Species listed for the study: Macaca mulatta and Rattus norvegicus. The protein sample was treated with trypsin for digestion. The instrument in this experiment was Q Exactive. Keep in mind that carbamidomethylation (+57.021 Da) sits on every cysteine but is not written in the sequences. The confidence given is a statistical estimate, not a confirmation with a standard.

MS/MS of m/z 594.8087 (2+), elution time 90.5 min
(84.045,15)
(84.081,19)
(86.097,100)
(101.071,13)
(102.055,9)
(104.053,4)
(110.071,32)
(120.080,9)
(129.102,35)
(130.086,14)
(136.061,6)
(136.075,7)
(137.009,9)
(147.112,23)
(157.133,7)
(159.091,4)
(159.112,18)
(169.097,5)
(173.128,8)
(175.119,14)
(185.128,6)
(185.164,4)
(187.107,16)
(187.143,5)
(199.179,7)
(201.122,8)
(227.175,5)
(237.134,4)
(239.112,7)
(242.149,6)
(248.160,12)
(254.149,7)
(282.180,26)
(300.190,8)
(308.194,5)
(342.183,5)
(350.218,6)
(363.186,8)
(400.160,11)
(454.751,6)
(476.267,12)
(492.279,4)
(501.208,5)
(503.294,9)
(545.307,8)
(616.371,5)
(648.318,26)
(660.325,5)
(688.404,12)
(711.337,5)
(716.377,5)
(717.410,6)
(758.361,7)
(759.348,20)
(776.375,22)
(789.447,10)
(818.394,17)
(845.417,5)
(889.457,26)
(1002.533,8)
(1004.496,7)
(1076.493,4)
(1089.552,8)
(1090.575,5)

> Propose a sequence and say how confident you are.
DFHTPIMVTK
Posterior probability: 99%
Competing matches: n/a

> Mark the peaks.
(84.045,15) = unassigned
(84.081,19) = immonium K-17
(86.097,100) = immonium L/I
(101.071,13) = unassigned
(102.055,9) = unassigned
(104.053,4) = immonium M
(110.071,32) = immonium H
(120.080,9) = immonium F
(129.102,35) = y1-18
(130.086,14) = y1-17
(136.061,6) = unassigned
(136.075,7) = unassigned
(137.009,9) = unassigned
(147.112,23) = y1
(157.133,7) = unassigned
(159.091,4) = unassigned
(159.112,18) = unassigned
(169.097,5) = unassigned
(173.128,8) = unassigned
(175.119,14) = unassigned
(185.128,6) = unassigned
(185.164,4) = unassigned
(187.107,16) = unassigned
(187.143,5) = unassigned
(199.179,7) = unassigned
(201.122,8) = unassigned
(227.175,5) = unassigned
(237.134,4) = unassigned
(239.112,7) = unassigned
(242.149,6) = unassigned
(248.160,12) = y2
(254.149,7) = unassigned
(282.180,26) = unassigned
(300.190,8) = unassigned
(308.194,5) = unassigned
(342.183,5) = int(PIM)
(350.218,6) = unassigned
(363.186,8) = unassigned
(400.160,11) = b3
(454.751,6) = y8-18^2
(476.267,12) = unassigned
(492.279,4) = unassigned
(501.208,5) = b4
(503.294,9) = unassigned
(545.307,8) = unassigned
(616.371,5) = unassigned
(648.318,26) = unassigned
(660.325,5) = unassigned
(688.404,12) = y6
(711.337,5) = b6
(716.377,5) = unassigned
(717.410,6) = unassigned
(758.361,7) = unassigned
(759.348,20) = unassigned
(776.375,22) = unassigned
(789.447,10) = y7
(818.394,17) = unassigned
(845.417,5) = unassigned
(889.457,26) = unassigned
(1002.533,8) = unassigned
(1004.496,7) = unassigned
(1076.493,4) = unassigned
(1089.552,8) = unassigned
(1090.575,5) = unassigned
Apparently also in the isolation window: VSLLQGDLSEK, 2+, precursor 594.83. Ions: 187.107 [b2], 300.190 [b3], 363.186 [y3], 476.267 [y4], 648.318 [y6], 776.375 [y7], 889.457 [y8]